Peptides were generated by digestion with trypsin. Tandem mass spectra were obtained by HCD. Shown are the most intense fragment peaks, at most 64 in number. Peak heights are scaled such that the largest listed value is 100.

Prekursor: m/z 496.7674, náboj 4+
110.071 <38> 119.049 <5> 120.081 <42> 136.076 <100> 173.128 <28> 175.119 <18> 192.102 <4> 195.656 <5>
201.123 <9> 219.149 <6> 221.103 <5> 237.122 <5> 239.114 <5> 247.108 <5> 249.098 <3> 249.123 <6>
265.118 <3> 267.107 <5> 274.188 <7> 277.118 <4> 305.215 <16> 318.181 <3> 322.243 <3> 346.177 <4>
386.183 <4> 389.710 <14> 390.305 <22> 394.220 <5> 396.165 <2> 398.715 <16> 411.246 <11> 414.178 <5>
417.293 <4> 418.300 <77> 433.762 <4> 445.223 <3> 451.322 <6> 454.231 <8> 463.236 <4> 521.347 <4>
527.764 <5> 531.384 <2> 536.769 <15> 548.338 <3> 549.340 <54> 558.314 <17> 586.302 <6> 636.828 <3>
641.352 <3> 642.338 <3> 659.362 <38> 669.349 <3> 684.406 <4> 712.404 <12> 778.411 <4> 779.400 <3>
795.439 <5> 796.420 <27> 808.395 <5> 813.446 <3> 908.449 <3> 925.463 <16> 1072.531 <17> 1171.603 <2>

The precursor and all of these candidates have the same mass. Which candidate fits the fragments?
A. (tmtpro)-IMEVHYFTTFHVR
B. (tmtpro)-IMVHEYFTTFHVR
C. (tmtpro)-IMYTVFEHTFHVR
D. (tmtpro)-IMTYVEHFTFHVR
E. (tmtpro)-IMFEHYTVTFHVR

Candidate C. Matched fragment ions of the b and y series: 7 for A, 7 for B, 18 for C, 12 for D and 7 for E.

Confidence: confident
Explained peaks: 175.119 y1; 274.188 y2; 411.246 y3; 558.314 y4; 659.362 y5; 796.420 y6; 398.715 y6(2+); 925.463 y7; 463.236 y7(2+); 1072.531 y8; 536.769 y8(2+); 1171.603 y9; 586.302 y9(2+); 636.828 y10(2+); 418.300 b1; 549.340 b2; 712.404 b3; 813.446 b4; 394.220 y3-NH3; 641.352 y5-H2O; 642.338 y5-NH3; 778.411 y6-H2O; 779.400 y6-NH3; 389.710 y6-H2O(2+); 454.231 y7-H2O(2+); 527.764 y8-H2O(2+); 795.439 b4-H2O; 390.305 a1; 521.347 a2; 684.406 a3; 173.128 internal TV-CO; 201.123 internal TV; 221.103 internal HT-H2O; 237.122 internal YT-CO; 239.114 internal HT; 247.108 internal YT-H2O; 249.098 internal EH-H2O; 249.123 internal TF; 265.118 internal YT; 267.107 internal EH; 277.118 internal FE; 386.183 internal HTF; 396.165 internal FEH-H2O; 414.178 internal FEH; 110.071 imm(H); 120.081 imm(F); 136.076 imm(Y); 305.215 intact tag